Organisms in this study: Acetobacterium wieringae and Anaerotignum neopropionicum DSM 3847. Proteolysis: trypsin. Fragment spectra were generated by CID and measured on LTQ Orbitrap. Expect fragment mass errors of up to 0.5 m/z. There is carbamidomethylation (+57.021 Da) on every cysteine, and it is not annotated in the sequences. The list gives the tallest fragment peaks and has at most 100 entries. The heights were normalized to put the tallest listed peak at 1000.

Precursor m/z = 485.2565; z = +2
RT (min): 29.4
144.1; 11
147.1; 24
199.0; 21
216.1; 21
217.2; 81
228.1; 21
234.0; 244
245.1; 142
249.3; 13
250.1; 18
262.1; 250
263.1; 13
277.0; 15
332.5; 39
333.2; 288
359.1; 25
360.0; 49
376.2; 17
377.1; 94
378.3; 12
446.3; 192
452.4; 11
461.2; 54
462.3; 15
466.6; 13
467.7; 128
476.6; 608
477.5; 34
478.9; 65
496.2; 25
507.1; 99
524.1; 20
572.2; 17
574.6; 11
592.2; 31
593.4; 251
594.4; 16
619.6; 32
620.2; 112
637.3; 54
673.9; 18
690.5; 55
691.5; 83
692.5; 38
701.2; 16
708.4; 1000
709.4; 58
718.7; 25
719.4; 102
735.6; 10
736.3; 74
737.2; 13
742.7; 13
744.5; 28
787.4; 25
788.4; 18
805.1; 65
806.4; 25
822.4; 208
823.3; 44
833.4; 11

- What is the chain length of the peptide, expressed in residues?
  Residues: 8.

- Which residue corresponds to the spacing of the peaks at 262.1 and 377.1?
  The interval measures 115.0 and matches aspartate (D), residue mass 115.0.

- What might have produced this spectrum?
  FNDFIVSK - 99%

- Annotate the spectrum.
  147.1	y1
216.1	y2-H2O
234.0	y2 or a2
245.1	b2-NH3
262.1	b2
333.2	y3
359.1	b3-H2O
360.0	b3-NH3
377.1	b3
446.3	y4
476.6	prec-H2O++
496.2	a4
507.1	b4-NH3
593.4	y5
594.4	y5 isotope
620.2	b5-NH3
637.3	b5
690.5	y6-H2O
708.4	y6
709.4	y6 isotope
719.4	b6-NH3
736.3	b6
737.2	b6 isotope
806.4	b7-NH3
822.4	y7

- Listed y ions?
  y1, y3, y4, y5, y6 and y7.

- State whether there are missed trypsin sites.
  Count: 0.